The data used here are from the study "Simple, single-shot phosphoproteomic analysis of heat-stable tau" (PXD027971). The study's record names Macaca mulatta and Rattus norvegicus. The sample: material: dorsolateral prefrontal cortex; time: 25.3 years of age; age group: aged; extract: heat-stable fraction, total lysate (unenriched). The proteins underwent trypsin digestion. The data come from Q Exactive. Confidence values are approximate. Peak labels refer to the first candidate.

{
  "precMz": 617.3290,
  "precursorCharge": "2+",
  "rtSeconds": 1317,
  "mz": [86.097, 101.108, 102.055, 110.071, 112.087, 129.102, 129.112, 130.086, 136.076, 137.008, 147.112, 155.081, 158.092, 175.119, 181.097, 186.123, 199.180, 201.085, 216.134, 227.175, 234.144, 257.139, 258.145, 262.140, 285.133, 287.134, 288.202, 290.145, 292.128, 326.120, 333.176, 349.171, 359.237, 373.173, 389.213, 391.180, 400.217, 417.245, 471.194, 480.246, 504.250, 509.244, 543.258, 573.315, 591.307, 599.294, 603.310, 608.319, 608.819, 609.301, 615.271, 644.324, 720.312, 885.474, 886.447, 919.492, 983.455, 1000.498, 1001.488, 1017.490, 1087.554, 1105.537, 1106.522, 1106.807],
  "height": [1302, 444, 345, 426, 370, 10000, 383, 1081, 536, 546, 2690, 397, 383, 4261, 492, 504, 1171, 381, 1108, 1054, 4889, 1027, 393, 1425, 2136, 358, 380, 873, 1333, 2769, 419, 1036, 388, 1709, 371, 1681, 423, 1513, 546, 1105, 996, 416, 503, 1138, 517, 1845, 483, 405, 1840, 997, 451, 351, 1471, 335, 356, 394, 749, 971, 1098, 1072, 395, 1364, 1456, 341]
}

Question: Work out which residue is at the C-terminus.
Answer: Lysine, written K.

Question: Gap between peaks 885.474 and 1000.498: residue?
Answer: Subtraction gives 115.024, which matches the residue mass of aspartate (D) (115.027).

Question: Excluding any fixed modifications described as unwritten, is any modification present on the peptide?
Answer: None.

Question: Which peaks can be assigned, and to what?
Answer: y1 +K = 147.112; y2 +S = 234.144; y3 +D = 349.171; y5 +NK = 591.307; y8 +TLN = 919.492; y10 +GE = 1105.537; b2 +KG = 186.123; b8 = 885.474; b9 +D = 1000.498; y1-H2O = 129.102; y1-NH3 = 130.086; y2-H2O = 216.134; a1 = 101.108; p-H2O 2+ = 608.319; p-NH3 2+ = 608.819; Imm-L/I = 86.097; Imm-E = 102.055

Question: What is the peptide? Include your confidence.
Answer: KGETLNNKDSK, probability 0.90

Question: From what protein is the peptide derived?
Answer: BTB/POZ domain-containing protein 8 (C1H1orf146, A0A5F8A6B3, Macaca mulatta), residues 1099 to 1109 (shared; other genes: 2).

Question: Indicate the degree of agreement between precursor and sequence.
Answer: Since the calculated m/z is 617.3253, the error works out to +6.0 ppm.

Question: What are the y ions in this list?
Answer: y1, y2, y3, y5, y8 and y10.